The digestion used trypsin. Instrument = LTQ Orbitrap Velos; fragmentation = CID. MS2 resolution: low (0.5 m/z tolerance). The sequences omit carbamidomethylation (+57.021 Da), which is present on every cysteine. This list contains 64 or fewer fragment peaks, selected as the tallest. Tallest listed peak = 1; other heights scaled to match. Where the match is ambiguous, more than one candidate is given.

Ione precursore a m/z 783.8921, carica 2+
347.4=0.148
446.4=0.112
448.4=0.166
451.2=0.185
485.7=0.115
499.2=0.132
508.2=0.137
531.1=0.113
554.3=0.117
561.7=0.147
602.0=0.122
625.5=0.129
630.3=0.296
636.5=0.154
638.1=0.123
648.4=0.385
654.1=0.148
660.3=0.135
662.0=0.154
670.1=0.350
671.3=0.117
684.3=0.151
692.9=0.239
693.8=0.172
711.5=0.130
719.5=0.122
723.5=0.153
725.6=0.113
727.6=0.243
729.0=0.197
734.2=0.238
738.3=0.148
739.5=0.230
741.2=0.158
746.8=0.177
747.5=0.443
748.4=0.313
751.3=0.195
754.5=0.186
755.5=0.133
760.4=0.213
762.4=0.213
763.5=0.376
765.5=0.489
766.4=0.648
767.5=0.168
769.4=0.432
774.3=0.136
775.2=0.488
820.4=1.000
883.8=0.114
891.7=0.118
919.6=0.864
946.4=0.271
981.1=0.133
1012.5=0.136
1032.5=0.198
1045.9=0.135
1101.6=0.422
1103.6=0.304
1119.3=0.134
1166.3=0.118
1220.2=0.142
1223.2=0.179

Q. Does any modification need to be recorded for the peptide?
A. No modification to report.

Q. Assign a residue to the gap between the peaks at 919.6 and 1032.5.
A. The gap is 112.9, which matches leucine or isoleucine (L/I), residue mass 113.1.

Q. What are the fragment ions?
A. 347.4 y3, 763.5 y7, 820.4 y8, 919.6 y9, 1032.5 y10, 1103.6 y11, 747.5 b8, 1101.6 b12-H2O, 630.3 b7-H2O or y6-H2O, 648.4 y6 or b7, 775.2 precursor-H2O^2

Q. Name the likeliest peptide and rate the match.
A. GASTFAIVGDSLTDGR
Posterior probability: 99%
Could also be: -

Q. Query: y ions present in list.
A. y3, y7, y8, y9, y10 and y11.

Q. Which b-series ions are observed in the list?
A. b8.

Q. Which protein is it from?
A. Uncharacterized protein (BN1723_010944, A0A0G4L2Y9), residues 636 to 651 (other genes whose proteins hold it: 4).

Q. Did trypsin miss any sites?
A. No, none.